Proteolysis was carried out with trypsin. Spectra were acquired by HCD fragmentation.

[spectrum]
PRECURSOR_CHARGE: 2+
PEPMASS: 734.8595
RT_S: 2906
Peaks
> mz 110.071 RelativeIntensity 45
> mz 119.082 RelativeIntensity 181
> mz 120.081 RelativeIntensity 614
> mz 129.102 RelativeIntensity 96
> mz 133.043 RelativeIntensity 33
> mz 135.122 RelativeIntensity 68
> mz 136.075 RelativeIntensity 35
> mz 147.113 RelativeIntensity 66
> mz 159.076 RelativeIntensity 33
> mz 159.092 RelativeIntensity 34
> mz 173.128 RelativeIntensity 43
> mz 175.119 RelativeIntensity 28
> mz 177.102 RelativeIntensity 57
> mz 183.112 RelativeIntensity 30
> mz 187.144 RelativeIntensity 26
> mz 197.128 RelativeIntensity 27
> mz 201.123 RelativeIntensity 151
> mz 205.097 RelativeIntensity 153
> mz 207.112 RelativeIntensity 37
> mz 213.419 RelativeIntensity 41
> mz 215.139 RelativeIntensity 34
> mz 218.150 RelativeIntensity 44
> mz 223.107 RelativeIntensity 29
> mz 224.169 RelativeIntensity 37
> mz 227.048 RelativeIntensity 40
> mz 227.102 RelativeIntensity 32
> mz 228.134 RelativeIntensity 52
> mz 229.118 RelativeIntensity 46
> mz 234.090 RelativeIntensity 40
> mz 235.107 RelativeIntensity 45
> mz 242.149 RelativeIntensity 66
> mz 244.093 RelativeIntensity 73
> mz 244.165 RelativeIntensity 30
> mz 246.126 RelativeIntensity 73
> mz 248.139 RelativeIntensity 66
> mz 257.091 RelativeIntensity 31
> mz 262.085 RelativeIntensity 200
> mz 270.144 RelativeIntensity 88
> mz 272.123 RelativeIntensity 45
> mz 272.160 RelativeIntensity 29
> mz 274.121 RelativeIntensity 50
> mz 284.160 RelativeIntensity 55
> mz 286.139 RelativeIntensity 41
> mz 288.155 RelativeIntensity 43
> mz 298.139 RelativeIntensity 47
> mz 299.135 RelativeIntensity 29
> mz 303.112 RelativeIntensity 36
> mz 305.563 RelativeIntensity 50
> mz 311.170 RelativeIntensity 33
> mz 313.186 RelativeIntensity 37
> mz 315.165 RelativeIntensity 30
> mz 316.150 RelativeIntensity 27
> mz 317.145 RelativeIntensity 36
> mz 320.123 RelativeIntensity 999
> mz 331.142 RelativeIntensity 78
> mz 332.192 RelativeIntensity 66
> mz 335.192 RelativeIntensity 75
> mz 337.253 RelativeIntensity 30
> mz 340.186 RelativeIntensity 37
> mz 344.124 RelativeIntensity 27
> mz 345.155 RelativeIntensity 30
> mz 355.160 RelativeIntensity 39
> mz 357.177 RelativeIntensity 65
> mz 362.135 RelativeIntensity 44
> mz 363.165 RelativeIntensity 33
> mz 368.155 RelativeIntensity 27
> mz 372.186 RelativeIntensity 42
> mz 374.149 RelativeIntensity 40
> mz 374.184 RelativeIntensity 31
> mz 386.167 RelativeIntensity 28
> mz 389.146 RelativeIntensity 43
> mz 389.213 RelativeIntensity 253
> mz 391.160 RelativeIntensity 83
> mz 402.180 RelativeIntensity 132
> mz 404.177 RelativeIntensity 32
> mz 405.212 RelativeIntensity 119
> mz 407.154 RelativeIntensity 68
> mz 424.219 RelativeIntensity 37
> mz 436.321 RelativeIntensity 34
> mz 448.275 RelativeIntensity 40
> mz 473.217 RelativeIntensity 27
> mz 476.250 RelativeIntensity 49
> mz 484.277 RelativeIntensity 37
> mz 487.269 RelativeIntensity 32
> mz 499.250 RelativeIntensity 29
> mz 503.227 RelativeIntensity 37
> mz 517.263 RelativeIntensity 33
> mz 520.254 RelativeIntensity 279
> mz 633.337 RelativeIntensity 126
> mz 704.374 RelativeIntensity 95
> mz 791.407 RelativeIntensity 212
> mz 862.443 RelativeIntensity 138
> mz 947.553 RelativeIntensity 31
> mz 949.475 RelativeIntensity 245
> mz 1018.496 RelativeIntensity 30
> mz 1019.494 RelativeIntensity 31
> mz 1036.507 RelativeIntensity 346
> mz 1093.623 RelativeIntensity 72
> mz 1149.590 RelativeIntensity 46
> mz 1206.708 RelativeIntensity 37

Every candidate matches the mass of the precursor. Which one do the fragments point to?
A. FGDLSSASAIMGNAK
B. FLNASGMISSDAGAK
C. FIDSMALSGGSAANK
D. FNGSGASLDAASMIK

Answer: A
Matches (b and y ions) = 13 for A, 2 for B, 2 for C and 1 for D.

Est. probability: 99%
Peak identities: 120.081 [F immonium], 129.102 [y1-H2O], 147.113 [y1], 159.076 [SA internal], 177.102 [a2], 201.123 [y2-NH3], 205.097 [b2], 218.150 [y2], 229.118 [DL internal], 270.144 [LSS-H2O internal], 272.160 [SAI internal], 286.139 [GDL internal], 288.155 [LSS internal], 298.139 [DLS-H2O internal], 303.112 [MGN internal], 315.165 [y3-NH3], 316.150 [DLS internal], 317.145 [SASA internal], 320.123 [b3], 332.192 [y3], 372.186 [y4-NH3], 374.149 [MGNA internal], 389.213 [y4], 503.227 [y5-NH3], 520.254 [y5], 633.337 [y6], 704.374 [y7], 791.407 [y8], 862.443 [y9], 1018.496 [y11-H2O], 1019.494 [y11-H2O M+1], 1036.507 [y11], 1149.590 [y12]